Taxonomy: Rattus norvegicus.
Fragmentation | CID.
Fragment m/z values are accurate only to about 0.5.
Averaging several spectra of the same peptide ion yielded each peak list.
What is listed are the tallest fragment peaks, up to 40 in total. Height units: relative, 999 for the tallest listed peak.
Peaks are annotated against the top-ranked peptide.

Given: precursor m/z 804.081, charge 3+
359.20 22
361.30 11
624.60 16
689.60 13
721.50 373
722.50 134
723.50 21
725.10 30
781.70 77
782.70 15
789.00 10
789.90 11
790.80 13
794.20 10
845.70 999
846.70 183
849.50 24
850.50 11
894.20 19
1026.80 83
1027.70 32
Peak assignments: 359.20 (y(3)+), 721.50 (y(7)+), 722.50 (y(7)+ 13C), 725.10 (b(14)++), 781.70 (b(15)++), 845.70 (b(16)++), 849.50 (y(8)+), 850.50 (y(8)+ 13C), 1026.80 (b(20)++)
Interpretation: SPARPASEHMAIEALQPPPAPSR
ID confidence: 90%
PTMs: none
Molecular formula: C104H168N32O32S
Calculated monoisotopic mass: 2409.2223 Da
Backbone bonds with an ion: 4 of 22
Taxon: Rattus norvegicus
Stretches of unproven order: S1-A14, P17-A20, P21-R23